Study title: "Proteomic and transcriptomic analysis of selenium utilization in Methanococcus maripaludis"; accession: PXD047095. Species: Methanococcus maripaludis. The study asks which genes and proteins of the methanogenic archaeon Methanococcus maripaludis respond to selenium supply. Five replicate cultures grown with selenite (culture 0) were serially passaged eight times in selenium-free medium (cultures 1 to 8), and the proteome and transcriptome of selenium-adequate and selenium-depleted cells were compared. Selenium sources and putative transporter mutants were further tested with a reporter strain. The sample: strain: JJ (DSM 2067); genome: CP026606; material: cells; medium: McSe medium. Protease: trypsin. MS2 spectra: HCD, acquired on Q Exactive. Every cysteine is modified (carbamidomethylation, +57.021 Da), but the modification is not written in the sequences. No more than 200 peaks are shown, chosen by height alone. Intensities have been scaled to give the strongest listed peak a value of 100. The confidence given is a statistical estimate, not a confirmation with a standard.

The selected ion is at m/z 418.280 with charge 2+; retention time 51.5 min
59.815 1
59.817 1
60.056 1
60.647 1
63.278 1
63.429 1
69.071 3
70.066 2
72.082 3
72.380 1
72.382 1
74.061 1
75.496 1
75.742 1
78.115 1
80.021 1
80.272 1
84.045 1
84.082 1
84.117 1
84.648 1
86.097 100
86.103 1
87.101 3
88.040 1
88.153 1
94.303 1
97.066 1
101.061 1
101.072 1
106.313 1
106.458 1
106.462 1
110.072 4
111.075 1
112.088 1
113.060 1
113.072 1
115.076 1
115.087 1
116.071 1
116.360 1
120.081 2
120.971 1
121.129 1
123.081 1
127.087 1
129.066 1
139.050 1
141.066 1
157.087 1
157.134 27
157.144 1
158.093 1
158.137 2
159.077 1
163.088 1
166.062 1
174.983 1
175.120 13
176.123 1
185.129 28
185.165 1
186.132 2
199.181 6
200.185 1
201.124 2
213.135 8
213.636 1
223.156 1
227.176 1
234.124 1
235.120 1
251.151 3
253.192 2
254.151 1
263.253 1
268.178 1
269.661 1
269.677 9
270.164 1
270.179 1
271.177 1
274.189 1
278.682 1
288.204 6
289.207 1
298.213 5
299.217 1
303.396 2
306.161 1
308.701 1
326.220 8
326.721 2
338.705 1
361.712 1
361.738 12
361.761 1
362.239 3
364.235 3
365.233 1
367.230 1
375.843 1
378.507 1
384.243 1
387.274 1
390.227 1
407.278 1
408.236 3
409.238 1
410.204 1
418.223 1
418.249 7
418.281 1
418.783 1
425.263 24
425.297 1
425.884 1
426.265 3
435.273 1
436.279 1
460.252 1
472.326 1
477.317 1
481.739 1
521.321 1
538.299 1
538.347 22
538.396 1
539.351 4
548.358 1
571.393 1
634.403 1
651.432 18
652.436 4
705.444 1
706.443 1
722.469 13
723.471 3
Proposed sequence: IALLHLR
Certainty: weak, 50%
Alternatives: IALIHLR (weak, 50%)
Neutral mass: 834.545 Da
Annotation (best match): 86.10 L/I immonium | 87.10 L/I immonium isotope | 110.07 H immonium | 111.08 H immonium isotope | 112.09 R-NH3 immonium | 157.13 a2 | 158.09 y1-NH3 | 158.14 a2 isotope | 175.12 y1 | 176.12 y1 isotope | 185.13 b2 | 186.13 b2 isotope | 199.18 int(LL-CO) | 200.19 int(LL-CO) isotope | 223.16 int(LH-CO) | 227.18 int(LL) | 251.15 int(LH) | 269.68 y4^2+ | 270.18 y4^2+ isotope | 271.18 y2-NH3 | 288.20 y2 | 289.21 y2 isotope | 298.21 b3 | 299.22 b3 isotope | 326.22 y5^2+ | 326.72 y5^2+ isotope | 361.74 y6^2+ | 362.24 y6^2+ isotope | 364.24 int(LLH) | 408.24 y3-NH3 | 409.24 y3-NH3 isotope | 418.28 parent^2+ | 418.78 parent^2+ isotope | 425.26 y3 | 426.27 y3 isotope | 435.27 int(ALLH) | 436.28 int(ALLH) isotope | 477.32 int(LLHL) | 521.32 y4-NH3 | 538.35 y4 | 539.35 y4 isotope | 548.36 b5 | 634.40 y5-NH3 | 651.43 y5 | 652.44 y5 isotope | 705.44 y6-NH3 | 706.44 y6-NH3 isotope | 722.47 y6 | 723.47 y6 isotope